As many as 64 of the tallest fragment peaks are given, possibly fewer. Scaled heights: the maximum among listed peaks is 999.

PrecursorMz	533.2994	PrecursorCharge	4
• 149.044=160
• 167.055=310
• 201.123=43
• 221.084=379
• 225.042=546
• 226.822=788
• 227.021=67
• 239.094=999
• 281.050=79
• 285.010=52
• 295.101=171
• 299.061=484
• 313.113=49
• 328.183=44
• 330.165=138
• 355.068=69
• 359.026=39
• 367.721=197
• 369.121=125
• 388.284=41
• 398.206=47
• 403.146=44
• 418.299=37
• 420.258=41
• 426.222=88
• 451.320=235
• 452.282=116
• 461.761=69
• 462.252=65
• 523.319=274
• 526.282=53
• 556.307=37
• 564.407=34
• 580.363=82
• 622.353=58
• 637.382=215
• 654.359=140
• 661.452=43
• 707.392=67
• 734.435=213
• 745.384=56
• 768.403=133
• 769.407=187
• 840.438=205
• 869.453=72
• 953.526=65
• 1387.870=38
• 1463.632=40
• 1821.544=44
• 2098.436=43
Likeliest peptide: [TMTpro]-FAMNTVTLDVPGEK[TMTpro] [99%]
Modifications: a TMTpro tag on the N-terminus and a TMTpro tag on K14 | Theoretical neutral mass: 2129.1688 Da | Error: -0.1 ppm | Protein's organism: Bdellovibrio bacteriovorus | Observed mass: 2129.168 Da | Residues the ladder does not order: V6-V10
Fragment matches:
451.320 → y1
580.363 → y2
637.382 → y3
734.435 → y4
367.721 → y4²⁺
452.282 → b1
523.319 → b2
654.359 → b3
768.403 → b4
869.453 → b5
330.165 → internal TLD

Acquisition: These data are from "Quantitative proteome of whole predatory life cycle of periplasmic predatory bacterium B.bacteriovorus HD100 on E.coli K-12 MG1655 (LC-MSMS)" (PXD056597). The analysed material came from Bdellovibrio bacteriovorus HD100. Digestion: trypsin. Measurements were performed with Orbitrap Fusion Lumos as the instrument.